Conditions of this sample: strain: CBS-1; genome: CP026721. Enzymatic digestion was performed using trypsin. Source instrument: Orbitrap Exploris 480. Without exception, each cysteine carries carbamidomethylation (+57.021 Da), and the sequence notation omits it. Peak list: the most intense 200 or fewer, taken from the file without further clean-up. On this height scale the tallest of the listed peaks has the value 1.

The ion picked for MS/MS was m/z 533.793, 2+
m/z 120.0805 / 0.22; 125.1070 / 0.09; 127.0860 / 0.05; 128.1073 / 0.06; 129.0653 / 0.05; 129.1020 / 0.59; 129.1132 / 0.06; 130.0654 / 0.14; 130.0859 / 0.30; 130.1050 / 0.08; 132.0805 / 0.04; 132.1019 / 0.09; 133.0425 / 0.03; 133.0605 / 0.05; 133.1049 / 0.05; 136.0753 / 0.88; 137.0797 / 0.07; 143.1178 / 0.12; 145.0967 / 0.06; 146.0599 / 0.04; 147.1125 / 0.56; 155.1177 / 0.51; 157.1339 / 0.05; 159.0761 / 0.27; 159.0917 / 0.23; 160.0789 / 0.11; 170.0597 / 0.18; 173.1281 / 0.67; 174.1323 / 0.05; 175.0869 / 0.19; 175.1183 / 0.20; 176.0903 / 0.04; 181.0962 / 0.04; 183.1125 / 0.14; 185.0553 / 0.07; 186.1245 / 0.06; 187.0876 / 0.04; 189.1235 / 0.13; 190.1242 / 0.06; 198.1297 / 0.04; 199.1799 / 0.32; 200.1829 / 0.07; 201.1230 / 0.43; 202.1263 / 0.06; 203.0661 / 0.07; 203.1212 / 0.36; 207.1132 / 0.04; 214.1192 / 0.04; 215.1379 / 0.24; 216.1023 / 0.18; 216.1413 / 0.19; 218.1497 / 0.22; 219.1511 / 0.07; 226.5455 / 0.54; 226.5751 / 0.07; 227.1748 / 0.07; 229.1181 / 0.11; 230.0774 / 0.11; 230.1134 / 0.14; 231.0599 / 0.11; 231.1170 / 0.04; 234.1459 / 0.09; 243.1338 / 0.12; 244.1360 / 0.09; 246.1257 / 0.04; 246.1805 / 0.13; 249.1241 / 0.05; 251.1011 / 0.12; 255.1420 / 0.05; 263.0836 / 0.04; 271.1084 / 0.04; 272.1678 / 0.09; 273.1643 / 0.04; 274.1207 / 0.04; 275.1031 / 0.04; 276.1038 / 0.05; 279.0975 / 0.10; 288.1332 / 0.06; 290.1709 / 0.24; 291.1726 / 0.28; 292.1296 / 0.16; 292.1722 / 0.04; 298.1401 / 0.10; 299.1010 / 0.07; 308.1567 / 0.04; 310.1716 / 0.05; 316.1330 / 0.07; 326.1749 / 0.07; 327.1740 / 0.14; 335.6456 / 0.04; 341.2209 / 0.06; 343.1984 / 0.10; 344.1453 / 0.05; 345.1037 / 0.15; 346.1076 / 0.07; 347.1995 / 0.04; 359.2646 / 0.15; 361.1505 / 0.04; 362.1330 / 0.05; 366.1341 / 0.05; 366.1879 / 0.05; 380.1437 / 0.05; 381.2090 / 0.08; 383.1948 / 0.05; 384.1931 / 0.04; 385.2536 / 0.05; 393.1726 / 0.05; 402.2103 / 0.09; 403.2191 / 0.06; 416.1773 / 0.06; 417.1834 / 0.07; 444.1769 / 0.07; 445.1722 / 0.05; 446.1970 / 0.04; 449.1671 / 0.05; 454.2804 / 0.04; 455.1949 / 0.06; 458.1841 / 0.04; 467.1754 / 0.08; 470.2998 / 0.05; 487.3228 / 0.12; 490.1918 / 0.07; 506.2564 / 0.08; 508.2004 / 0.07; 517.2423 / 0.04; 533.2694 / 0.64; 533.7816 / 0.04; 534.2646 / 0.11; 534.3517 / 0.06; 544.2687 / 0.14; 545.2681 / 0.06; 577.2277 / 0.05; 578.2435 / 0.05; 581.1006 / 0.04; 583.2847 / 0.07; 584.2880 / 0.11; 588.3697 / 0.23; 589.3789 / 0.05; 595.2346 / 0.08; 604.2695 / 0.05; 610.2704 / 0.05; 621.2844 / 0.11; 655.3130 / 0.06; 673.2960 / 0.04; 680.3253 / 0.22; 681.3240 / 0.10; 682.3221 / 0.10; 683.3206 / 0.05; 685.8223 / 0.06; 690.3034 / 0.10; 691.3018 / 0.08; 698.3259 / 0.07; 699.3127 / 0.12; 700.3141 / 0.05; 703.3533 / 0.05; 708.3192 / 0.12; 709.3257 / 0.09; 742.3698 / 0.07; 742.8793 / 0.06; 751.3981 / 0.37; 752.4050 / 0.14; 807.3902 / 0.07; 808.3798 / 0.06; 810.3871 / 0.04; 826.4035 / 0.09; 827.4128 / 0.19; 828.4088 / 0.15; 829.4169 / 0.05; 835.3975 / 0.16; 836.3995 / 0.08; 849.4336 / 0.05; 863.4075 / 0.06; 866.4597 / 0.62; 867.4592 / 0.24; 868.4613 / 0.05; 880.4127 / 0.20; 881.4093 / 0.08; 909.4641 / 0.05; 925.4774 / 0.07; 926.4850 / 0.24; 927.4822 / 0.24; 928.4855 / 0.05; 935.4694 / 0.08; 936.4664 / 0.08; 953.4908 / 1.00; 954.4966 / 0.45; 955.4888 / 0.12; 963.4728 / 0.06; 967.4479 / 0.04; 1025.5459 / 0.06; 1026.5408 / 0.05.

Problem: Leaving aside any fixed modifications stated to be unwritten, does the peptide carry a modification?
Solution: No modification to report.

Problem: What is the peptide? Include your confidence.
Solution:
* LSDYTQLVK (confidence 99%)

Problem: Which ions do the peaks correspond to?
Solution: y1-H2O = 129.1020 | y1-NH3 = 130.0859 | imm. Y = 136.0753 | imm. Y isotope = 137.0797 | y1 = 147.1125 | a2 = 173.1281 | a2 isotope = 174.1323 | b2-H2O = 183.1125 | b2 = 201.1230 | b2 isotope = 202.1263 | y2 = 246.1805 | b3-H2O = 298.1401 | int. TQL = 343.1984 | y3 = 359.2646 | int. DYT-H2O = 362.1330 | int. DYT = 380.1437 | int. SDYT = 467.1754 | y4-NH3 = 470.2998 | y4 = 487.3228 | int. YTQL = 506.2564 | int. DYTQ = 508.2004 | y5 = 588.3697 | a6 = 680.3253 | a6 isotope = 681.3240 | b6-H2O = 690.3034 | b6-H2O isotope = 691.3018 | b6 = 708.3192 | b6 isotope = 709.3257 | y7-NH3 = 849.4336 | y7 = 866.4597 | y7 isotope = 867.4592 | y7 2nd isotope = 868.4613 | y8-NH3 = 936.4664 | y8 = 953.4908 | y8 isotope = 954.4966

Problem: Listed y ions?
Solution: y1, y2, y3, y4, y5, y7 and y8.

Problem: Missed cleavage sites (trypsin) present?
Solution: None were missed.

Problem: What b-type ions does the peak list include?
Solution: b2 and b6.